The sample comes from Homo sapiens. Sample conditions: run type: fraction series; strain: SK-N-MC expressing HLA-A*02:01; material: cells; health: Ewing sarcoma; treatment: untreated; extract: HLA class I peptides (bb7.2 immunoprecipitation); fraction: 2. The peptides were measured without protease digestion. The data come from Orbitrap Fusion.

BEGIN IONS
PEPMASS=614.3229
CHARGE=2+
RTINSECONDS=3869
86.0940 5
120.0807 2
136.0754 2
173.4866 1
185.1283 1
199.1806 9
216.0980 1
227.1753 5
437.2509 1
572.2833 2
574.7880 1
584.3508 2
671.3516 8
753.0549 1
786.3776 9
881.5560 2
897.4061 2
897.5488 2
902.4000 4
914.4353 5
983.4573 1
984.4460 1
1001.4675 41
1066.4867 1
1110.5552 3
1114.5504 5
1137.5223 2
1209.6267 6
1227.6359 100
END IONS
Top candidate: ILSQDSFYRV
Match probability: 99%
Monoisotopic mass: 1226.6295 Da
Matched intensity: 86%
Backbone bonds with an ion: 7 of 9
Protein match: Uridine-cytidine kinase 2 (UCK2, Q9BZX2)
Location: 58-67
Species: Homo sapiens
Measured neutral mass: 1226.631 Da
Residues whose order the peaks leave open: S6-F7, Y8-R9
Annotated peaks:
437.2509 y_3
671.3516 y_5
786.3776 y_6
914.4353 y_7
1001.4675 y_8
1114.5504 y_9
227.1753 b_2
1110.5552 b_9
897.4061 y_7-NH3
983.4573 y_8-H2O
984.4460 y_8-NH3
199.1806 a_2
1227.6359 prec
216.0980 int. SQ
120.0807 immonium F
136.0754 immonium Y